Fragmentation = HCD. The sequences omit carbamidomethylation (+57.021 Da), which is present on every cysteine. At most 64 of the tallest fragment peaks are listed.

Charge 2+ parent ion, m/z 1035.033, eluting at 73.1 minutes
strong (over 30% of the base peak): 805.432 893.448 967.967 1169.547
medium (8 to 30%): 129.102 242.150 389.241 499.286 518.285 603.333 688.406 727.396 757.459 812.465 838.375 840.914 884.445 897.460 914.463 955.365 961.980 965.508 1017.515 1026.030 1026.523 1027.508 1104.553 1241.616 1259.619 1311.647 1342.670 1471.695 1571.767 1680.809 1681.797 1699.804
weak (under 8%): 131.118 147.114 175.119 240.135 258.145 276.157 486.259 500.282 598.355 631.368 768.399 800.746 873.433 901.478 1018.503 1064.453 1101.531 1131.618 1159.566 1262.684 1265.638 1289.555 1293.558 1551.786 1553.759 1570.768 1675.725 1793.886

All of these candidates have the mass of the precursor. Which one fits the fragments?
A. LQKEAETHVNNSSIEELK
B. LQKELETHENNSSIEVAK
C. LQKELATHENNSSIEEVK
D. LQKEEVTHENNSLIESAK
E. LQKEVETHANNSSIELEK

E, that is, LQKEVETHANNSSIELEK.

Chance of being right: 99%
Peak assignments: 129.102 y1-H2O+, 147.114 y1+, 242.150 b2+, 258.145 y2-H2O+, 276.157 y2+, 389.241 y3+, 486.259 int(KEVE), 499.286 b4+, 518.285 y4+, 598.355 b5+, 631.368 y5+, 727.396 b6+, 805.432 y7+, 840.914 b15++, 897.460 b16++, 901.478 y8-H2O+, 914.463 y16++, 961.980 b17++, 965.508 b8+, 1026.030 prec-H2O++, 1026.523 prec-NH3++, 1104.553 y10+, 1241.616 y11+, 1342.670 y12+, 1471.695 y13+, 1551.786 b14+, 1553.759 y14-NH3+, 1570.768 y14+, 1571.767 y14+ isotope, 1680.809 b15+, 1681.797 y15-H2O+, 1699.804 y15+, 1793.886 b16+